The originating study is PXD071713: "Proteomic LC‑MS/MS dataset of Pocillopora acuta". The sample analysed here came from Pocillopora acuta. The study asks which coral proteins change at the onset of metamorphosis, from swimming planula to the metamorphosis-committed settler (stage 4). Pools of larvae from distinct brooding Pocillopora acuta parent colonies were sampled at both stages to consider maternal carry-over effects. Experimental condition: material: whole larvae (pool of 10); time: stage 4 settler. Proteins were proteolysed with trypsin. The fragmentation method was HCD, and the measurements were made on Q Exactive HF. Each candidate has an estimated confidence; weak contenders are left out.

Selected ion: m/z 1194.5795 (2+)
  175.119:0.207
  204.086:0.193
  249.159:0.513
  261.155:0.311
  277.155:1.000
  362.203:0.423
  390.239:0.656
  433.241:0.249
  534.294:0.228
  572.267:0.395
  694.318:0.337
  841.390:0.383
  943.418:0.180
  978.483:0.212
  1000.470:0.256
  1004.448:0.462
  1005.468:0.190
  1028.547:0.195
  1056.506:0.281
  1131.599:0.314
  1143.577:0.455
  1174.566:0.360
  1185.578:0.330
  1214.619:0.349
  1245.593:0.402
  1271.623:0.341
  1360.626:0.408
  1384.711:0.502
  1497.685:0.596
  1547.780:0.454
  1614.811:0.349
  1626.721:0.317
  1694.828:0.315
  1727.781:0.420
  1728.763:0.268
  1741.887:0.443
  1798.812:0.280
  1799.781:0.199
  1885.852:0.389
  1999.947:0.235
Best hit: YIILSATEHDAGLYFC(cam)TATNK [0.99]
Modified residues: carbamidomethylation on C16
Fragment matches:
a2	249.16
y2	261.16
b2	277.16
y3	362.20
b3	390.24
y4	433.24
y5	534.29
y6	694.32
y7	841.39
y17²⁺	943.42
y8	1004.45
b9	1028.55
y19²⁺	1056.51
b10	1143.58
y10	1174.57
precursor-H2O²⁺	1185.58
b11	1214.62
y11	1245.59
b12	1271.62
y12	1360.63
b13	1384.71
y13	1497.69
b14	1547.78
y14	1626.72
b15	1694.83
y15	1727.78
y16	1798.81
y17	1885.85